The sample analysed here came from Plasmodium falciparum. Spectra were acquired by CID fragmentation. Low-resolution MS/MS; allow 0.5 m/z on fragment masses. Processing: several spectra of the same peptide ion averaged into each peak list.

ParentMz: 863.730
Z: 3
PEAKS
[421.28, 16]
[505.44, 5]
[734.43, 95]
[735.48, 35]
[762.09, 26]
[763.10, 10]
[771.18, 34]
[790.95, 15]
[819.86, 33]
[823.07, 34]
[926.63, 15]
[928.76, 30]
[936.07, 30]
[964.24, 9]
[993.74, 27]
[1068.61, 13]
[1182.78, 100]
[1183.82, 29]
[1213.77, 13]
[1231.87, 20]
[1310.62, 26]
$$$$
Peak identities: none
Suggested sequence: unidentified